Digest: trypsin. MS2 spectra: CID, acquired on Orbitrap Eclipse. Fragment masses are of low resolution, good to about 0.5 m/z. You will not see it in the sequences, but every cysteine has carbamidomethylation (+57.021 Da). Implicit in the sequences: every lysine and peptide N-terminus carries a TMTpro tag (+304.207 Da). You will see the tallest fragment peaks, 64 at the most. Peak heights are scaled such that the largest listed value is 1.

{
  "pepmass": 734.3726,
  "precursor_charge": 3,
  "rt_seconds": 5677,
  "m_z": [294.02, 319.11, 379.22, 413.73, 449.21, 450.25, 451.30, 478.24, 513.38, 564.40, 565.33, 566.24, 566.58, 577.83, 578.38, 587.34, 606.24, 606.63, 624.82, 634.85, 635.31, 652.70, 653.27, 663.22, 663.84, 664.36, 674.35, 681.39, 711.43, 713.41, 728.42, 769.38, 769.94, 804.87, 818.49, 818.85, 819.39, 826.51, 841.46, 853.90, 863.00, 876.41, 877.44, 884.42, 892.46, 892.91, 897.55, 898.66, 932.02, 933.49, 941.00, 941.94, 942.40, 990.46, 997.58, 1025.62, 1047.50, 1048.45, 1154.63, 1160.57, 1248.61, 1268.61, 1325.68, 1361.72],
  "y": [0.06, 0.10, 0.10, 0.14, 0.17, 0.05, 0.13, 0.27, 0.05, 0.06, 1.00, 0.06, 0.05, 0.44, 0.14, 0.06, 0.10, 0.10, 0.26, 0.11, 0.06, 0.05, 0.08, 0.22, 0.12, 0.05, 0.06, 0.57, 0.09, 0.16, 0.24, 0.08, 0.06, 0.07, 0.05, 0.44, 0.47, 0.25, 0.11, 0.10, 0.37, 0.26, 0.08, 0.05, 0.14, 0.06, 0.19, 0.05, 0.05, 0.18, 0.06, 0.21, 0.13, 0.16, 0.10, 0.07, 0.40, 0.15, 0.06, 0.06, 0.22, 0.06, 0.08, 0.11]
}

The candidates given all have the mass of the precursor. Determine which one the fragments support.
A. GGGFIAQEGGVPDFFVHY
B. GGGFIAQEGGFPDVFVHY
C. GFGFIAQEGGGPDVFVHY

Best fit: C

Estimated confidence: 99%
Matched peaks: 319.11 y2+ | 413.73 b5++ | 565.33 y4+ | 577.83 b8++ | 606.24 b9++ | 634.85 b10++ | 653.27 y12++ | 663.22 b11++ | 713.41 b4+ | 728.42 parent-H2O+++ | 769.38 b13++ | 818.49 y15++ | 819.39 b14++ | 826.51 b5+ | 876.41 y7+ | 877.44 y7+ iso1 | 892.46 b15++ | 897.55 b6+ | 898.66 b6+ iso1 | 933.49 y8+ | 941.94 b16++ | 990.46 y9+ | 997.58 a7+ | 1025.62 b7+ | 1047.50 y10+ | 1048.45 y10+ iso1 | 1154.63 b8+ | 1268.61 b10+ | 1325.68 b11+